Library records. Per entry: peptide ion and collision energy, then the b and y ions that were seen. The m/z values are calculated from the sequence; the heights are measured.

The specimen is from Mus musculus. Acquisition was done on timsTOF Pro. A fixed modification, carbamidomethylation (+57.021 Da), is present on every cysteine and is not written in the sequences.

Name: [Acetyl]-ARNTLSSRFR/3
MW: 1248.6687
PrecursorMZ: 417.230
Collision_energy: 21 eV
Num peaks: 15
322.187 42 y2
326.680 40 y5++
383.222 49 y6++
384.199 42 b3
433.746 56 y7++
464.752 44 b8++
485.247 100 b4
490.767 58 y8++
538.286 29 b9++
565.320 15 y4
598.331 65 b5
652.353 31 y5
685.363 84 b6
765.437 12 y6
772.395 54 b7

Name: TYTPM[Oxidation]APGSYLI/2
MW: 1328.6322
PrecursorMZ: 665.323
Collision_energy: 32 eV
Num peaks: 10
366.166 24 b3
610.254 52 b5
649.356 24 y6
681.291 64 b6
720.393 57 y7
778.344 25 b7
835.365 78 b8
922.398 100 b9
964.481 12 y9
1085.461 80 b10

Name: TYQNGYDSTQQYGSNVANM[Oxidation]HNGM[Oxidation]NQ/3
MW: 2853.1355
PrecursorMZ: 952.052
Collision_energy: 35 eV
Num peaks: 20
393.177 80 b3
408.155 41 y3
489.182 7 y8++
507.220 8 b4
564.241 22 b5
579.219 7 y5
674.772 48 y12++
703.283 33 y13++
716.278 27 y6
727.305 28 b6
784.814 36 y14++
842.332 47 b7
848.844 100 y15++
863.313 30 y7
912.873 30 y16++
929.364 36 b8
963.397 38 y17++
977.356 35 y8
1006.913 30 y18++
1048.393 16 y9

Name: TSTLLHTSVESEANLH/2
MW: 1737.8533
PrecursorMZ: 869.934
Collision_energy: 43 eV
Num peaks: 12
403.219 91 b4
454.241 78 y4
516.303 84 b5
653.362 100 b6
670.315 56 y6
754.409 45 b7
799.358 40 y7
841.441 64 b8
898.427 25 y8
985.458 61 y9
1069.552 45 b10
1086.506 45 y10

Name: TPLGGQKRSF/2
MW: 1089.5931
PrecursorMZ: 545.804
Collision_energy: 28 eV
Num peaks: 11
312.192 23 b3
369.213 40 b4
409.219 30 y3
426.235 23 b5
537.314 37 y4
665.373 20 y5
682.388 35 b7
722.394 26 y6
779.416 100 y7
892.500 71 y8
989.553 25 y9

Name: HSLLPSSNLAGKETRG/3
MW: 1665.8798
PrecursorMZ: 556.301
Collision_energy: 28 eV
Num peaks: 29
324.177 69 y6++
333.188 28 y3
338.182 51 b3
359.696 26 y7++
418.717 35 b8++
451.266 71 b4
462.231 52 y4
473.259 29 y9++
475.259 34 b9++
510.777 34 b10++
516.775 57 y10++
560.291 6 y11++
590.326 36 y5
608.818 71 y12++
635.351 37 b6
647.347 61 y6
665.360 44 y13++
667.857 38 b13++
718.381 100 b14++
718.384 81 y7
721.902 43 y14++
722.383 29 b7
765.418 44 y15++
831.468 44 y8
836.426 38 b8
945.511 30 y9
949.510 39 b9
1020.547 6 b10
1032.543 29 y10

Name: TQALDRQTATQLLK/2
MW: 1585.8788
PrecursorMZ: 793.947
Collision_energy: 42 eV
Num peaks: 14
301.151 33 b3
373.281 82 y3
501.340 100 y4
529.262 79 b5
602.387 79 y5
673.424 64 y6
685.363 13 b6
774.472 64 y7
813.421 68 b7
902.531 65 y8
914.469 13 b8
985.506 89 b9
1058.632 58 y9
1086.554 95 b10

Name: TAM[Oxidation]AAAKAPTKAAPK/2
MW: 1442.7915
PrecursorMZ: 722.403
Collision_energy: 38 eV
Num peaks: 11
315.203 53 y3
320.127 11 b3
462.202 42 b5
533.239 63 b6
712.435 66 y7
732.371 98 b8
783.472 34 y8
911.567 40 y9
930.471 24 b10
982.604 97 y10
1053.641 100 y11

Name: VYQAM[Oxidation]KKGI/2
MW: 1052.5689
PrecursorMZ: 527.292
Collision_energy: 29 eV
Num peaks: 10
317.218 41 y3
391.198 44 b3
445.313 85 y4
462.235 41 b4
592.349 60 y5
609.270 52 b5
663.386 70 y6
791.444 100 y7
865.460 36 b7
954.508 17 y8

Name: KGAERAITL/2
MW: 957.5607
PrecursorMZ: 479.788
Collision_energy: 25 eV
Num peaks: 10
386.203 15 b4
417.271 7 y4
542.305 9 b5
573.372 28 y5
613.342 9 b6
702.414 16 y6
726.426 35 b7
773.452 20 y7
827.473 20 b8
830.473 100 y8

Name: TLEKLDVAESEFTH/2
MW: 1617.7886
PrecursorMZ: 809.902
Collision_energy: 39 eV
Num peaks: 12
344.182 80 b3
404.193 100 y3
472.277 12 b4
585.361 31 b5
620.267 70 y5
700.388 11 b6
749.310 81 y6
799.456 86 b7
820.347 43 y7
870.493 84 b8
919.416 44 y8
1034.443 79 y9

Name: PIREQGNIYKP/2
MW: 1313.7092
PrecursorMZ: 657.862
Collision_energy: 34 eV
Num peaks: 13
367.245 11 b3
407.229 14 y3
496.288 10 b4
520.313 11 y4
624.346 9 b5
681.368 19 b6
691.377 8 y6
795.411 63 b7
819.436 2 y7
908.495 100 b8
948.479 7 y8
1071.558 68 b9
1104.580 9 y9

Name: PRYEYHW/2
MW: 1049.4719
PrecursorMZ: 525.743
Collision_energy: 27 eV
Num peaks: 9
342.156 18 y2
417.224 14 b3
505.219 24 y3
546.267 47 b4
634.262 20 y4
709.330 100 b5
797.325 24 y5
846.389 57 b6
953.426 3 y6